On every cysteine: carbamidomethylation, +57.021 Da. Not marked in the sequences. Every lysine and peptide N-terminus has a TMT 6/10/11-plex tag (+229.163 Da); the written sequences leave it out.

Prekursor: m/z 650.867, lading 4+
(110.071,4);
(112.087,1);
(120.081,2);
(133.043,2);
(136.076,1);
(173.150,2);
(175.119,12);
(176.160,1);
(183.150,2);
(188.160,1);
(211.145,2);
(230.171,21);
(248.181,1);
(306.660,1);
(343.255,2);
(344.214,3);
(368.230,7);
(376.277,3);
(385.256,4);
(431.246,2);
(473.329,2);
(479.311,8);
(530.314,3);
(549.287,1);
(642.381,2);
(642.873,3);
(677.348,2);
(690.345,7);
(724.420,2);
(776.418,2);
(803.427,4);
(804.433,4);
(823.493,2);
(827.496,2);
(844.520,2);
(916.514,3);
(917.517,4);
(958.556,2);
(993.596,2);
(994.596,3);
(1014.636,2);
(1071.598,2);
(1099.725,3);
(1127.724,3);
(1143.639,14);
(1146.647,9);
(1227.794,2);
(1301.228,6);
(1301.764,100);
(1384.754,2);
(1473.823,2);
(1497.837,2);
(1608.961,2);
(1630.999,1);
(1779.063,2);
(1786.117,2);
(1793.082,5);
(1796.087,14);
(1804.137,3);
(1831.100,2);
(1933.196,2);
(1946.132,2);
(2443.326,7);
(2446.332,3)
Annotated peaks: y1 175.12, y5 844.52, y12 1831.10, y13 1946.13, b8 1384.75, b9 1497.84, y5-NH3 827.50, immonium R-NH3 112.09, immonium F 120.08, immonium Y 136.08, tag ion 230.17
Possible peptides:
1. FYDDKVSALMQPSQKR, 90%
Mods: only the fixed ones
Formula: C108[13C]12H193N26[15N]3O32S
Theoretical neutral mass: 2599.4401 Da
Explained intensity: 15%
Bonds covered: 6 of 15
Protein's organism: Homo sapiens
Precursor neutral mass: 2599.439 Da

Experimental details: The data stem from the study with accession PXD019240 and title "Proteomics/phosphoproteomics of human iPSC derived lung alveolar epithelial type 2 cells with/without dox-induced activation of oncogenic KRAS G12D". The origin of the sample is Homo sapiens. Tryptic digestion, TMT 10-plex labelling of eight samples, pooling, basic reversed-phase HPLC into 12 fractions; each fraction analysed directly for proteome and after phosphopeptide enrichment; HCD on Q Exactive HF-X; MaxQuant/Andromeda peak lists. Recorded for this sample: strain: iPSC line with NKX2-1 GFP and SFTPC tdTomato reporters; material: iPSC-derived alveolar epithelial type 2 cells; genotype: doxycycline-inducible KRAS G12D in AAVS1; extract: whole proteome; tmt mix: doxycycline vs vehicle. Protein cleavage by trypsin. Recorded on Q Exactive HF-X. The peak lists were processed by MaxQuant, which moves fragments of known charge to their 1+ m/z.